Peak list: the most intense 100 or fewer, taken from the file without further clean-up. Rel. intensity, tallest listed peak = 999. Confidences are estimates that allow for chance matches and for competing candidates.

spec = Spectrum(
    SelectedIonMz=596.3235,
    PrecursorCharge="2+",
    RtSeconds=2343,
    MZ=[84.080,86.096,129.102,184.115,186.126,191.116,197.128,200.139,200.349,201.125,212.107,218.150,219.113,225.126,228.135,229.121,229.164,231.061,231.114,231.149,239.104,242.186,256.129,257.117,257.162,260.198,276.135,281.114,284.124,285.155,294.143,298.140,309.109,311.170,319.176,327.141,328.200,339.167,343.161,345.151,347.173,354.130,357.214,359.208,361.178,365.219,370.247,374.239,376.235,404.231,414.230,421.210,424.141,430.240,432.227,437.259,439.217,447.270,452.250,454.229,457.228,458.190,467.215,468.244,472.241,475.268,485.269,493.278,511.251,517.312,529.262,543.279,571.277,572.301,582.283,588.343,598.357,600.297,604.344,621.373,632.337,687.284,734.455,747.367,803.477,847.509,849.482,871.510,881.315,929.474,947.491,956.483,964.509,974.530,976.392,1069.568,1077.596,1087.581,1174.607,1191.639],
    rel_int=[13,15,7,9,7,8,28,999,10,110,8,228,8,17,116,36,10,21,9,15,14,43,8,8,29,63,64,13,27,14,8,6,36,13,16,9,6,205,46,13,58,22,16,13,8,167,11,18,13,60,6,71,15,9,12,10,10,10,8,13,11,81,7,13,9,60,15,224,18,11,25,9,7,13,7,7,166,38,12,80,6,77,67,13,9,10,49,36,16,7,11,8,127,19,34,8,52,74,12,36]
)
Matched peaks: 84.08 Imm-K-NH3, 86.10 Imm-L/I, 129.10 y1-H2O, 200.14 a2, 201.13 y2-NH3, 218.15 y2, 219.11 int AF, 228.14 b2, 231.06 int DD, 242.19 int LK, 257.16 int KGA, 276.14 int GAF, 343.16 b3, 347.17 int GAFA, 357.21 int DLK, 365.22 y3, 370.25 int LKGA, 404.23 int KGAF, 457.23 int IDDL, 458.19 b4, 472.24 int DDLK, 493.28 y5, 543.28 a5, 571.28 b5, 604.34 y6-NH3, 621.37 y6, 734.46 y7, 849.48 y8, 947.49 y9-NH3, 956.48 b9-H2O, 964.51 y9, 1077.60 y10, 1191.64 precursor
Likeliest peptide: NIDDLKGAFAK
Confidence in the match: secure, 99%
Close rivals: none
PTMs: none
Formula: C53H86N14O17
Calculated mass: 1190.6295 Da
Precursor mass error: +2.4 ppm
Bonds covered: 8 of 10
Precursor neutral mass: 1190.632 Da
Residues the ladder does not order: G7-A8, A10-K11

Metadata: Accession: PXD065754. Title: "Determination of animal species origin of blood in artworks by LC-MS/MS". Sample conditions: extract: tryptic peptide digest. For digestion, trypsin was used. Run on timsTOF HT.